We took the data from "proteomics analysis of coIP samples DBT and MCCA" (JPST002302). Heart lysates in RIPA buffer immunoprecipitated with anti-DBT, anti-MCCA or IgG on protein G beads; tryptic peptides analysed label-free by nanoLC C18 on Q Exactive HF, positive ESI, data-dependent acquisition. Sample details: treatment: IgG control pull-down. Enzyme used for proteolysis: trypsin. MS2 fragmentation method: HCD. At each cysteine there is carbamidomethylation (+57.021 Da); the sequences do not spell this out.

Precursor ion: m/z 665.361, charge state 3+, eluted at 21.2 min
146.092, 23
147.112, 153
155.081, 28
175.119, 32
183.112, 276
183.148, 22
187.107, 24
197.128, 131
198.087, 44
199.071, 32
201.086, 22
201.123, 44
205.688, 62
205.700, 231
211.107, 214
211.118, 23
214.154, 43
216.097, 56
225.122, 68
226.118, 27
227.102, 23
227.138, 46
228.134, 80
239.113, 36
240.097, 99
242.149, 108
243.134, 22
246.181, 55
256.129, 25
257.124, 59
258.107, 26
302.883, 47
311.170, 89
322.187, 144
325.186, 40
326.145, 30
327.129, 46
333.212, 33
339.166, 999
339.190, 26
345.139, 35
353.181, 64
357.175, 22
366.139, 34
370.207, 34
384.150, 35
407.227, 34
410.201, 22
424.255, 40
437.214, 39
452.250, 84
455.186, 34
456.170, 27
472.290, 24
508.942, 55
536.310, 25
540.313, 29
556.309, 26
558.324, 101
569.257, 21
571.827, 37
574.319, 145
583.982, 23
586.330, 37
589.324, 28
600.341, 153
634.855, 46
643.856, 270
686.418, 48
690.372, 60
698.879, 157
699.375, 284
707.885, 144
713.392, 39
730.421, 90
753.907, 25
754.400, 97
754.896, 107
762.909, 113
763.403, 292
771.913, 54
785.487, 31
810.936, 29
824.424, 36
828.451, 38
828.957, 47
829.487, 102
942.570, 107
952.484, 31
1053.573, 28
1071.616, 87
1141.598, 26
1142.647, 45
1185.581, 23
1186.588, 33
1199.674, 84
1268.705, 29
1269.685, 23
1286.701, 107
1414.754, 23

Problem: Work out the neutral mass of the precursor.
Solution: A neutral mass of 1993.061 Da follows from (m/z − 1.00728) × 3.

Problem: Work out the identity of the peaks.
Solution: {"147.112": "y1", "246.181": "y2", "333.212": "y3", "574.319": "y6", "730.421": "y7", "829.487": "y8", "942.570": "y9", "1071.616": "y10", "536.310": "y10++", "1142.647": "y11", "571.827": "y11++", "1199.674": "y12", "600.341": "y12++", "1286.701": "y13", "643.856": "y13++", "1414.754": "y14", "707.885": "y14++", "771.913": "y15++", "828.451": "y16++", "211.107": "b2", "339.166": "b3", "452.250": "b4", "556.309": "y6-H2O", "713.392": "y7-NH3", "1269.685": "y13-NH3", "634.855": "y13-H2O++", "698.879": "y14-H2O++", "699.375": "y14-NH3++", "762.909": "y15-H2O++", "763.403": "y15-NH3++", "183.112": "a2", "311.170": "a3", "424.255": "a4", "155.081": "PG internal", "187.107": "SV internal", "198.087": "QS-H2O internal", "201.086": "AE internal", "214.154": "QL-CO internal", "216.097": "QS internal", "225.122": "EL-H2O internal", "228.134": "VQ internal", "240.097": "GAE-H2O internal", "242.149": "QL internal", "243.134": "EL internal", "257.124": "QQ internal", "258.107": "GAE internal", "345.139": "SGAE internal", "370.207": "QLQ internal", "828.957": "y16++ isotope"}

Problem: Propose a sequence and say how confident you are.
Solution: (pyro)-QVQLQQSGAELVRPGSSVK
Probability correct: 99%